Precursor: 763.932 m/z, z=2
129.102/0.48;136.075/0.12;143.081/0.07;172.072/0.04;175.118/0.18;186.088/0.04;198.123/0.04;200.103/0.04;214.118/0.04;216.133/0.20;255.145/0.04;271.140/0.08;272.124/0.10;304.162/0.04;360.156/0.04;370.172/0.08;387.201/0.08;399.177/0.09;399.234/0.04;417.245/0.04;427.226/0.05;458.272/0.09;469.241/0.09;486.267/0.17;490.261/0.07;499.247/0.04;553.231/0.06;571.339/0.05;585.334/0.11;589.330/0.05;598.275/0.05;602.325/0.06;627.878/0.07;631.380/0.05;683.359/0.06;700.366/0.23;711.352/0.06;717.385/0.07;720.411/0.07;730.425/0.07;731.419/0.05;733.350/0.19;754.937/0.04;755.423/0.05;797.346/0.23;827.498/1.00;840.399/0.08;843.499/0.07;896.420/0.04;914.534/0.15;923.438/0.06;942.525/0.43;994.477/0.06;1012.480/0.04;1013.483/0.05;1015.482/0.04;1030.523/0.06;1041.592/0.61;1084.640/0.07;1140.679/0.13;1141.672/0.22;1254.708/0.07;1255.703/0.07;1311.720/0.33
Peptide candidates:
- SKGNVVDPVTLIER, high
Intensity explained: 59%
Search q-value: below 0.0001
From protein: Methionine--tRNA ligase (metG, A0ABM5M3D2)
Taxon: Bacillus atrophaeus
Observed mass: 1525.849 Da
Assigned peaks:
* 827.498 = y7
* 1041.592 = y9
* 942.525 = y8
* 1311.720 = y12
* 700.366 = b7
* 216.133 = b2
* 175.118 = y1
* 486.267 = b5
* 1140.679 = y10
* 585.334 = b6
* 469.241 = b5-NH3
* 458.272 = a5
* 387.201 = b4
* 370.172 = b4-NH3
* 271.140 = internal GNV
* 1255.703 = y11 isotope
* 490.261 = b10-H2O(2+)
* 1254.708 = y11
* 720.411 = y13(2+)
* 755.423 = precursor-NH3(2+)
* 631.380 = y5
* 417.245 = y3
* 198.123 = b2-H2O
* 172.072 = internal GN
* 304.162 = y2
* 399.234 = y3-H2O
* 754.937 = precursor-H2O(2+)
* 214.118 = internal NV
* 255.145 = b3-H2O
Further peaks fit a co-eluting peptide: NAQHFIETAQTSYPFDSM(+15.99)GK/3 at m/z 763.34, with b2 186.088, y5 553.231, b5 598.275, b6 711.352, y7 797.346, b7 840.399, b9 1012.480

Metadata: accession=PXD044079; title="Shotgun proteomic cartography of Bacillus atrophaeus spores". Sample: Bacillus atrophaeus ATCC 9372. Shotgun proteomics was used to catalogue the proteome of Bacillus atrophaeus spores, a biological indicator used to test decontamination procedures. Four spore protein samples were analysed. Sample conditions: strain: ATCC 9372; material: spores; extract: SDS-PAGE single band, trypsin digest. enzyme=trypsin. Instrument used: Q Exactive HF.